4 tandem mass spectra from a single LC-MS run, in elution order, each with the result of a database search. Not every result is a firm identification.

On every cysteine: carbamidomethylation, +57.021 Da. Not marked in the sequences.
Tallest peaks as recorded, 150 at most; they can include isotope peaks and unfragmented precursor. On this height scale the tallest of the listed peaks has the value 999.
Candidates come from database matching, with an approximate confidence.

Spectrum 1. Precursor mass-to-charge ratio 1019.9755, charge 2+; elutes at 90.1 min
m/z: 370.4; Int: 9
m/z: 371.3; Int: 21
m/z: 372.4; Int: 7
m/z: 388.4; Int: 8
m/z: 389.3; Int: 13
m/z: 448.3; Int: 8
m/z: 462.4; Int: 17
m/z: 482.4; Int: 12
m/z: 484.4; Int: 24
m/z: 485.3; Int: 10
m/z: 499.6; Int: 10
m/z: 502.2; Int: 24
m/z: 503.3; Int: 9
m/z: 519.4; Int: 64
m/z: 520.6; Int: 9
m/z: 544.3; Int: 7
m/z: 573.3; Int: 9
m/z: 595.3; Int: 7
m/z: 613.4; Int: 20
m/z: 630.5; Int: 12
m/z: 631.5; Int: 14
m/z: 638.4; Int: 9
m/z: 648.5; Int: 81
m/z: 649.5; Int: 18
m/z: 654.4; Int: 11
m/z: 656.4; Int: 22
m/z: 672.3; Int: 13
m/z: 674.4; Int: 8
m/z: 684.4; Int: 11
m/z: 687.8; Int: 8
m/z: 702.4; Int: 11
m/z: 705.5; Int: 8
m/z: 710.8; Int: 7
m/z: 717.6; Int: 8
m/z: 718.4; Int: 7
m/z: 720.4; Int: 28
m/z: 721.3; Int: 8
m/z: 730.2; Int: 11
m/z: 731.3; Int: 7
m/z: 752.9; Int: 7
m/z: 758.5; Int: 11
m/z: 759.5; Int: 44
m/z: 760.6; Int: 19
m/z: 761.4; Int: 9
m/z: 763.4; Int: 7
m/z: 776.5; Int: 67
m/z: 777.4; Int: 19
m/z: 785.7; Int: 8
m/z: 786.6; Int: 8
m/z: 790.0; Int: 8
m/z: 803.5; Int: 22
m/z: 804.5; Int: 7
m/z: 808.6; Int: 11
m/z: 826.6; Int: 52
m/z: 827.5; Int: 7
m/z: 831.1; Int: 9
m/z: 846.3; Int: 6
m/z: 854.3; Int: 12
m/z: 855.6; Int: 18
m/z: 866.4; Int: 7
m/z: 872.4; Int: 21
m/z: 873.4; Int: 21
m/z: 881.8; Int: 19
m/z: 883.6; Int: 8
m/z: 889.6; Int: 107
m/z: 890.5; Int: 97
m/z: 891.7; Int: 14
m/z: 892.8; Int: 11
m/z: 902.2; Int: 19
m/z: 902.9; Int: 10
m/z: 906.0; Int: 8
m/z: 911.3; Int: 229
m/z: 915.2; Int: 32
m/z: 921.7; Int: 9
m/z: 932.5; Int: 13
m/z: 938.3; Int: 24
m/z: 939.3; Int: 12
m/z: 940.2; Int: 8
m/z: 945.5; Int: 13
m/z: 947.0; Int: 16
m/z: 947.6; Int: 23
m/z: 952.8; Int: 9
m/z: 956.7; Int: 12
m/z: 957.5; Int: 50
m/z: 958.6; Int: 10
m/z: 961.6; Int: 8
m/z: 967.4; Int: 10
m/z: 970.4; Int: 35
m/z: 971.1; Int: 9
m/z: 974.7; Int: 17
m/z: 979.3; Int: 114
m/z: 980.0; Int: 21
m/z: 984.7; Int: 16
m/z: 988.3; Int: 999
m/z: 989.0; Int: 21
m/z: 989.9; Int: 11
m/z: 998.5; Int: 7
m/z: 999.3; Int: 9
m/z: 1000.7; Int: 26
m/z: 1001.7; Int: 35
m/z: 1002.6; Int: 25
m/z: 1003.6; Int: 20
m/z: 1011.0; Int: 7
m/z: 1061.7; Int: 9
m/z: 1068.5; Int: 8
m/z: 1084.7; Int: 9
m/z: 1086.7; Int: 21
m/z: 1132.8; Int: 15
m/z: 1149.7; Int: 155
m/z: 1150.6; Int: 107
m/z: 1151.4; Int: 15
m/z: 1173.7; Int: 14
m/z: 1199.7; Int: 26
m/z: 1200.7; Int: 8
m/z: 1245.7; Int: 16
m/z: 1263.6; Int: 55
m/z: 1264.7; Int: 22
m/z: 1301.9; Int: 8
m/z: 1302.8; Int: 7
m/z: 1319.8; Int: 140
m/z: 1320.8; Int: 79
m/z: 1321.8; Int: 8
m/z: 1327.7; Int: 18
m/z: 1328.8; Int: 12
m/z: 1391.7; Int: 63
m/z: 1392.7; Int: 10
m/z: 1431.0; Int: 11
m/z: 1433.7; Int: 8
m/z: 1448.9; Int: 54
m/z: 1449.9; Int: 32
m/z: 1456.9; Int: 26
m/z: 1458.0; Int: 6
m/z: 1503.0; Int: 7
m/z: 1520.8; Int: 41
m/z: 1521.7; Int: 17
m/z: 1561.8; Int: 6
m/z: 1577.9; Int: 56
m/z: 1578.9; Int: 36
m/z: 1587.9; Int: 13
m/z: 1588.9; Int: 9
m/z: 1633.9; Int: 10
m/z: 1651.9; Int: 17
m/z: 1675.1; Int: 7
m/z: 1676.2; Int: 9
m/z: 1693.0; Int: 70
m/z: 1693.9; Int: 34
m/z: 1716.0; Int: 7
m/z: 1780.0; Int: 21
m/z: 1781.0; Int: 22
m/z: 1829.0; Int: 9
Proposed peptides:
1. AM[Oxidation]KDEEK[Acetyl]MELQEMQLK 45%
2. AM[Oxidation]KDEEK[Acetyl]MEIQEMQLK 45%
The I/L forms fit the peaks equally well.
Identified fragments (top candidate):
m/z 371.3: y3-NH3
m/z 372.4: y3-NH3 iso1
m/z 519.4: y4
m/z 520.6: y4 iso1
m/z 648.5: y5
m/z 649.5: y5 iso1
m/z 720.4: b6
m/z 721.3: b6 iso1
m/z 759.5: y6-NH3
m/z 760.6: y6-NH3 iso1
m/z 776.5: y6
m/z 777.4: y6 iso1
m/z 826.6: b13++
m/z 872.4: b7-H2O
m/z 873.4: b7-NH3
m/z 889.6: y7
m/z 890.5: b7
m/z 891.7: b7 iso1
m/z 911.3: y14++
m/z 1000.7: y8-H2O
m/z 1001.7: y8-NH3
m/z 1002.6: y8-NH3 iso1
m/z 1149.7: y9
m/z 1150.6: b9
m/z 1151.4: b9 iso1
m/z 1263.6: b10
m/z 1264.7: b10 iso1
m/z 1319.8: y10
m/z 1320.8: y10 iso1
m/z 1391.7: b11
m/z 1392.7: b11 iso1
m/z 1448.9: y11
m/z 1449.9: y11 iso1
m/z 1520.8: b12
m/z 1521.7: b12 iso1
m/z 1577.9: y12
m/z 1578.9: y12 iso1
m/z 1693.0: y13
m/z 1693.9: y13 iso1
m/z 1780.0: b14
m/z 1781.0: b14 iso1

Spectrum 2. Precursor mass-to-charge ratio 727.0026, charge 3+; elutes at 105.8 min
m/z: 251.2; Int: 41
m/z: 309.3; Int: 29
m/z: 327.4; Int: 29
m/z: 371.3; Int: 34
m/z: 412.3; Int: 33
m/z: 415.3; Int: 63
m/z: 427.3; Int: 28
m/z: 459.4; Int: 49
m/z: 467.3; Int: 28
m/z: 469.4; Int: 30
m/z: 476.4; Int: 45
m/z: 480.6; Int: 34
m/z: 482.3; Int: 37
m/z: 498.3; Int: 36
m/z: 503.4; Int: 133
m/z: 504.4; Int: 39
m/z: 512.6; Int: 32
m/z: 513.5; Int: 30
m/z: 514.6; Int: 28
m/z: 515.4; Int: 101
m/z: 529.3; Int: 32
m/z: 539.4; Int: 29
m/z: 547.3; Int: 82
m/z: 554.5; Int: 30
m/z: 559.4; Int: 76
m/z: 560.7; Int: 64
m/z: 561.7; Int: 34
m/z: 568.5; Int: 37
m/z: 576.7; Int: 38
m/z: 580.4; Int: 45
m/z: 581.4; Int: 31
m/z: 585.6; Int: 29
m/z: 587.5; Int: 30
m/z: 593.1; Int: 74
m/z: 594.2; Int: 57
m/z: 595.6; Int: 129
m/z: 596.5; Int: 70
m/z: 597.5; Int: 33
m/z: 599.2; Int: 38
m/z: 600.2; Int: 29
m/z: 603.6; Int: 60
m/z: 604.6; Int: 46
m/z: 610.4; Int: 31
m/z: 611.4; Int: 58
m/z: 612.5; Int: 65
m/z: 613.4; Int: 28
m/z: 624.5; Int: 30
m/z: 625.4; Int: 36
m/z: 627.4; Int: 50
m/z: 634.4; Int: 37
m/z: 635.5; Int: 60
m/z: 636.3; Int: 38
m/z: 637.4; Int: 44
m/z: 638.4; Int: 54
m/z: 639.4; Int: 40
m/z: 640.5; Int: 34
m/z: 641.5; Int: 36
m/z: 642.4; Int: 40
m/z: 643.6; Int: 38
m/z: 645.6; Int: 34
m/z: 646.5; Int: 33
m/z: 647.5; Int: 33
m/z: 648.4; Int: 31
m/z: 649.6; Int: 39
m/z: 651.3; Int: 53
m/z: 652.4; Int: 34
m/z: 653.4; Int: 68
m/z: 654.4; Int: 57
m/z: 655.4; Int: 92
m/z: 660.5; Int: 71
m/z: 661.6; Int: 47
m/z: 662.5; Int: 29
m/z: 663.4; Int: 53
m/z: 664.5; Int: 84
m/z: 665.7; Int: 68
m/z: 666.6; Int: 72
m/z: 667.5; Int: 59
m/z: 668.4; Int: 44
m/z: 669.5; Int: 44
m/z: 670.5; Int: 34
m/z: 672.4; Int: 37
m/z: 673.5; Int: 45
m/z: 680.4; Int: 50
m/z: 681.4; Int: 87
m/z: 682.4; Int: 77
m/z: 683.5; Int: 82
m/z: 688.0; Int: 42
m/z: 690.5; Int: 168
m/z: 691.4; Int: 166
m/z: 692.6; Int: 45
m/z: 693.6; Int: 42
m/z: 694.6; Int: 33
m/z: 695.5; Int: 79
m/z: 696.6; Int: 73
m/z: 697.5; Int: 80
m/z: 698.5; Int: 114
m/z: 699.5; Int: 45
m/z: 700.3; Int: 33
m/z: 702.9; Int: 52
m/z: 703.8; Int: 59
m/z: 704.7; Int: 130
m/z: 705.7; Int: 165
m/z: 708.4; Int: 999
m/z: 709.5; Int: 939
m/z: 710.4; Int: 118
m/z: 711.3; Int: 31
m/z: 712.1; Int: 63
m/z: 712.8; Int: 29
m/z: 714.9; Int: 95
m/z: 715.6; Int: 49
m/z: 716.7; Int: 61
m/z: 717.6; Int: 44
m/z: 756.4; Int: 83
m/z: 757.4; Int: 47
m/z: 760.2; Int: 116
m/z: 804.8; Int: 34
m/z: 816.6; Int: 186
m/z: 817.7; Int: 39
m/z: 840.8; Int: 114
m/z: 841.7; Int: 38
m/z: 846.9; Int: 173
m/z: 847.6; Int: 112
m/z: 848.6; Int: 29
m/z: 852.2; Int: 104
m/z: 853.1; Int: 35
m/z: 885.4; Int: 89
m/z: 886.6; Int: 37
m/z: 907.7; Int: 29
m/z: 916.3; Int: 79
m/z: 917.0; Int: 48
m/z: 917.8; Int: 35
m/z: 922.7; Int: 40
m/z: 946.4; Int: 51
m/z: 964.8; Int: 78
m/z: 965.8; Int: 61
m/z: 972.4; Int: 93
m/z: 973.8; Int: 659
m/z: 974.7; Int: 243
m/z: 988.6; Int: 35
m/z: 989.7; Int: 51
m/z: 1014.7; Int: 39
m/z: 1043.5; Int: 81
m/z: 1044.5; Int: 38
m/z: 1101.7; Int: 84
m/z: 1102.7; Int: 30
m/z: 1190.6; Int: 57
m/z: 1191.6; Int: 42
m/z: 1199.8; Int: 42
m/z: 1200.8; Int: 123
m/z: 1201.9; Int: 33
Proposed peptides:
1. TMDQALKSLM[Oxidation]ASEEEYSTK with an M+1 precursor 99%
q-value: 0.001
Identified fragments:
m/z 498.3: y4
m/z 547.3: b5
m/z 627.4: y5
m/z 756.4: y6
m/z 757.4: y6 iso1
m/z 760.2: y13++
m/z 816.6: y14++
m/z 840.8: b15++
m/z 852.2: y15++
m/z 885.4: y7
m/z 886.6: y7 iso1
m/z 972.4: y8
m/z 973.8: y17++
m/z 988.6: b9
m/z 1043.5: y9
m/z 1044.5: y9 iso1

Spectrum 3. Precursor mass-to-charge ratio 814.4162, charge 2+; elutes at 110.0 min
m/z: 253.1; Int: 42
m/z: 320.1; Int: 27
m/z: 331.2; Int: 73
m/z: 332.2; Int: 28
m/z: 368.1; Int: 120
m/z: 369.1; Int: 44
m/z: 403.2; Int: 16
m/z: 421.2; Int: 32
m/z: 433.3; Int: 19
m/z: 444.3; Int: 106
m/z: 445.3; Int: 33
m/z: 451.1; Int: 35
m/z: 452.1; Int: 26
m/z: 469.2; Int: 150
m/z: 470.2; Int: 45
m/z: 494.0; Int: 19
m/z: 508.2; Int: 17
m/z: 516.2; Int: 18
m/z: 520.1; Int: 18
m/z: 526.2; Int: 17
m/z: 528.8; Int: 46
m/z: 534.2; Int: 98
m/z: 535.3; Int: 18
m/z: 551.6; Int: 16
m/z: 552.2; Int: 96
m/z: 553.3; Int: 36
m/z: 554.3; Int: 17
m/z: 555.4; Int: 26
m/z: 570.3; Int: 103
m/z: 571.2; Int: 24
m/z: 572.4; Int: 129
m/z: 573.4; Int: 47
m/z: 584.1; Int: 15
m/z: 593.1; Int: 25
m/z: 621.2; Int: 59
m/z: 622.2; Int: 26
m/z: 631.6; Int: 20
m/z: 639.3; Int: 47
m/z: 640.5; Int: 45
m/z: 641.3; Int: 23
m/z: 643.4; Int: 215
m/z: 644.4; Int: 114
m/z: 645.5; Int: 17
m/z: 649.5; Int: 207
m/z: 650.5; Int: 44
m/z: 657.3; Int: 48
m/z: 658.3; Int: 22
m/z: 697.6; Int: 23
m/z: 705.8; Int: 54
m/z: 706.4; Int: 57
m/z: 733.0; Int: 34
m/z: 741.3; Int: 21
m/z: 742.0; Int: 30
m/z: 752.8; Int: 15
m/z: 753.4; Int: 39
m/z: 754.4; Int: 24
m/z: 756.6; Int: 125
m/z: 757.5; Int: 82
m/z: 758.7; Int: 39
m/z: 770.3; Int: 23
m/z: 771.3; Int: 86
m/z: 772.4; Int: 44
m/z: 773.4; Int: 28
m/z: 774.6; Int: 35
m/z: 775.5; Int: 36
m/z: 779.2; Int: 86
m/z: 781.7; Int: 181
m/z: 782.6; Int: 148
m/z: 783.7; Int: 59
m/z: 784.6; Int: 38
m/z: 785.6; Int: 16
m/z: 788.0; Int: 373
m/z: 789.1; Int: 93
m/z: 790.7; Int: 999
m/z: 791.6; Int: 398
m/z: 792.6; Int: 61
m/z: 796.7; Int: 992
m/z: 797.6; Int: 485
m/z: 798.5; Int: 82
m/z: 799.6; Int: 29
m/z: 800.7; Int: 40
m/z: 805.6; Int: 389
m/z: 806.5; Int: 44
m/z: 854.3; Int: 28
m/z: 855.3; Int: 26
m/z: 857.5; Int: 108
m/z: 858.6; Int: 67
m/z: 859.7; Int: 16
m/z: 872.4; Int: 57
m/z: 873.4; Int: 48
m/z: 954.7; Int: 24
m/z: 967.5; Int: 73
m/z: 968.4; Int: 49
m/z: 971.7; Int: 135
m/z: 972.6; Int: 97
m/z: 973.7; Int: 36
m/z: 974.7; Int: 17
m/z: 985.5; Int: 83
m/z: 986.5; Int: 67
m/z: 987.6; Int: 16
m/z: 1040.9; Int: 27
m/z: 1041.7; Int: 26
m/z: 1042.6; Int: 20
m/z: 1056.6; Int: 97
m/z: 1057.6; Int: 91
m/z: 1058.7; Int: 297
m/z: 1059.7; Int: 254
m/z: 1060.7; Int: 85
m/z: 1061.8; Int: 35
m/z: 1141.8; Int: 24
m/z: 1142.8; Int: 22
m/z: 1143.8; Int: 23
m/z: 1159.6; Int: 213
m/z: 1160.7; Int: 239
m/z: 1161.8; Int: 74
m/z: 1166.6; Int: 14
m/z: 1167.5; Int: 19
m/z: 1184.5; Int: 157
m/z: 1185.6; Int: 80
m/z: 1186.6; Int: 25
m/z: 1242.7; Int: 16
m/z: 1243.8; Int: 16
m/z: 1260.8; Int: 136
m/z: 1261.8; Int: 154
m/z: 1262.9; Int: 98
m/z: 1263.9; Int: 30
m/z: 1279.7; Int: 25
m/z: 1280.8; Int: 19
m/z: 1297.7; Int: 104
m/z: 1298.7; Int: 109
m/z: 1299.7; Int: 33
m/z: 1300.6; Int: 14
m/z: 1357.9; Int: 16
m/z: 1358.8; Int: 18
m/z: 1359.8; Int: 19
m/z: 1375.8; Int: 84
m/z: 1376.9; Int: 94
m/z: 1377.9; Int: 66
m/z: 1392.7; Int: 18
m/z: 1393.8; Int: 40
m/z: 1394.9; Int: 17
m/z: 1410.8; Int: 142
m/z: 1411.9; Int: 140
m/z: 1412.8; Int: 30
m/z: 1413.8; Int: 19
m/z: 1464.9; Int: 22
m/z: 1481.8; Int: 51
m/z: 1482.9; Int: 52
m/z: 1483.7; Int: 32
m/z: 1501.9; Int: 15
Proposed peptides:
1. [Formyl]-SHDTTSNTLAQLLAK 75%
2. S[Formyl]HDTTSNTLAQLLAK 15%
These differ only in where the modification sits.
Identified fragments (top candidate):
m/z 253.1: b2
m/z 331.2: y3
m/z 368.1: b3
m/z 444.3: y4
m/z 445.3: y4 iso1
m/z 451.1: b4-H2O
m/z 469.2: b4
m/z 470.2: b4 iso1
m/z 552.2: b5-H2O
m/z 553.3: b5-H2O iso1
m/z 555.4: y5-NH3
m/z 570.3: b5
m/z 571.2: b5 iso1
m/z 572.4: y5
m/z 573.4: y5 iso1
m/z 639.3: b6-H2O
m/z 643.4: y6
m/z 644.4: y6 iso1
m/z 649.5: b12++
m/z 657.3: b6
m/z 658.3: b6 iso1
m/z 756.6: y7
m/z 771.3: b7
m/z 772.4: b7 iso1
m/z 805.6: precursor-H2O++
m/z 854.3: b8-H2O
m/z 857.5: y8
m/z 858.6: y8 iso1
m/z 872.4: b8
m/z 967.5: b9-H2O
m/z 971.7: y9
m/z 972.6: y9 iso1
m/z 985.5: b9
m/z 1056.6: b10
m/z 1058.7: y10
m/z 1059.7: y10 iso1
m/z 1159.6: y11
m/z 1184.5: b11
m/z 1185.6: b11 iso1
m/z 1260.8: y12
m/z 1279.7: b12-H2O
m/z 1280.8: b12-H2O iso1
m/z 1297.7: b12
m/z 1375.8: y13
m/z 1410.8: b13
m/z 1411.9: b13 iso1
m/z 1481.8: b14
m/z 1482.9: b14 iso1

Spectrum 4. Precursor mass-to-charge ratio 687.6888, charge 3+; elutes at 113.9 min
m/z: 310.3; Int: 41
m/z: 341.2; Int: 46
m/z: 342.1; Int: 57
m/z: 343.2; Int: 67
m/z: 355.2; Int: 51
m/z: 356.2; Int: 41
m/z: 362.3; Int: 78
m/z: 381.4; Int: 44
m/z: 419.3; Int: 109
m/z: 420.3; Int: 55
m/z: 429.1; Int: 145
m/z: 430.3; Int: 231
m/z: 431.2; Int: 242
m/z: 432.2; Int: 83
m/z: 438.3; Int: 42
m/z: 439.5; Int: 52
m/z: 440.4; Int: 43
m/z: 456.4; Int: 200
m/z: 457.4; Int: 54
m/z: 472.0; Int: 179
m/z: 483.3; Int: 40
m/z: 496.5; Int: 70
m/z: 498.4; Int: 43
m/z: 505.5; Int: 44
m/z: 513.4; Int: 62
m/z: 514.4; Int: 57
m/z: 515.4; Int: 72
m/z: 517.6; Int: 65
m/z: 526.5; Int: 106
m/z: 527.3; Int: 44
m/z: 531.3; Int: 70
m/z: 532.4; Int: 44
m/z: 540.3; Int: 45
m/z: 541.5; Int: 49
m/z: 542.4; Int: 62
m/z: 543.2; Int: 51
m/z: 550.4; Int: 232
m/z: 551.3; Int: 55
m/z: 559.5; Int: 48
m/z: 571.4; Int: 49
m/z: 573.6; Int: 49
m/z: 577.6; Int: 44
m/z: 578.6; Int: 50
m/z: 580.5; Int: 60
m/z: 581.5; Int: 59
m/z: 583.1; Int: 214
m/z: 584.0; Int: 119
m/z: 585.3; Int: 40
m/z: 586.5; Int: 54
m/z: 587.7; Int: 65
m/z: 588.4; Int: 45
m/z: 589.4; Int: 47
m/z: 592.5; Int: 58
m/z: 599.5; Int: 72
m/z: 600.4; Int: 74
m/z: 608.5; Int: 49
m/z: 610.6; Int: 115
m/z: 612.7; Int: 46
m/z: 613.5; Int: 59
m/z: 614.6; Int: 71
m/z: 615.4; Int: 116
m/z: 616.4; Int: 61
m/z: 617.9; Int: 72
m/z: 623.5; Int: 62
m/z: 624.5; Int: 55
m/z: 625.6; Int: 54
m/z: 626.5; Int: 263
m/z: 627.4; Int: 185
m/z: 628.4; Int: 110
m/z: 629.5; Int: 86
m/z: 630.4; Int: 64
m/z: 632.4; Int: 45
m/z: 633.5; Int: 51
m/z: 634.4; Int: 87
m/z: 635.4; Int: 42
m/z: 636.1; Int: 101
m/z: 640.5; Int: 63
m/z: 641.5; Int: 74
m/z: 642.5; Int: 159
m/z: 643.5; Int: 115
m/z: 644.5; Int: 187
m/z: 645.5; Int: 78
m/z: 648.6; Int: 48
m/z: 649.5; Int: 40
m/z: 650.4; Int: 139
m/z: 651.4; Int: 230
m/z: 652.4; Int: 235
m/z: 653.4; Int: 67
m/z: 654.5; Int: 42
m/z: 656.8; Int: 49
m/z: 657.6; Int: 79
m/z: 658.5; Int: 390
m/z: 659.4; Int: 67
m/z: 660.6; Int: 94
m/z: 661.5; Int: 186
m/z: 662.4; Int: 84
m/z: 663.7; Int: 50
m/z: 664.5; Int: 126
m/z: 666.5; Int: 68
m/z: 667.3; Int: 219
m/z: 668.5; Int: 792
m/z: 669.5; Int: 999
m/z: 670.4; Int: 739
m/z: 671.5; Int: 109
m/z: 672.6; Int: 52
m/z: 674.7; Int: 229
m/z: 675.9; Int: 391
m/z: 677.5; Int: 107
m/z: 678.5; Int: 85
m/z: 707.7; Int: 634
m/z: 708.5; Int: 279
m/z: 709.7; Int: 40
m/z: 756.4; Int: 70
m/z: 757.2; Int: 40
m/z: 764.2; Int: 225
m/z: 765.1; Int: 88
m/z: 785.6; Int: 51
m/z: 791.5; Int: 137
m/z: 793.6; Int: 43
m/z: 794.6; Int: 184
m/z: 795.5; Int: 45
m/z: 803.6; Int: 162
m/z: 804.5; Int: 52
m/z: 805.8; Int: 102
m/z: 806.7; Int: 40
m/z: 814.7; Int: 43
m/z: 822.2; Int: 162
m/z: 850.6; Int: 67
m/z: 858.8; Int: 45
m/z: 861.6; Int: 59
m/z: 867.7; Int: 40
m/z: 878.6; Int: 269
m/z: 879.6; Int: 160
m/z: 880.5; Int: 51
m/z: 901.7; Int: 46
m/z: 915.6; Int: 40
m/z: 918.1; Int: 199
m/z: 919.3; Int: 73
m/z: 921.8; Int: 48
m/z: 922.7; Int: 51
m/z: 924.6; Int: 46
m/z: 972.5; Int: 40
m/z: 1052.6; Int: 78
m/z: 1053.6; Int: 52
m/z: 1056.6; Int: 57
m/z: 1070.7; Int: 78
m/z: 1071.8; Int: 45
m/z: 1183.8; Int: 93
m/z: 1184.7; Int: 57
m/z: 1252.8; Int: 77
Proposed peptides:
1. LTLQPVDN[Deamidated]STISLQMGTNK 90%
Precursor mass error: -0.7 ppm
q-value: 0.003
Identified fragments:
m/z 362.3: y3
m/z 419.3: y4
m/z 456.4: b4
m/z 457.4: b4 iso1
m/z 550.4: y5
m/z 551.3: y5 iso1
m/z 634.4: b6-H2O
m/z 635.4: b6-H2O iso1
m/z 636.1: b12++
m/z 652.4: b6
m/z 653.4: b6 iso1
m/z 791.5: y7
m/z 803.6: y15++
m/z 822.2: b15++
m/z 878.6: y8
m/z 879.6: y8 iso1
m/z 1070.7: b10
m/z 1071.8: b10 iso1
m/z 1183.8: b11
m/z 1184.7: b11 iso1

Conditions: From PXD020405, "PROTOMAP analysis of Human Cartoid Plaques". Source organism: Homo sapiens. Recorded for this sample: material: carotid atherosclerotic plaque tissue; clinical group: carotid atherosclerosis; method: SDS-PAGE in-gel tryptic digest, label-free LC-MS/MS; fraction: gel band 14. Cleaved with trypsin. How were the ions fragmented? By CID. Fragment tolerance: 0.5 m/z.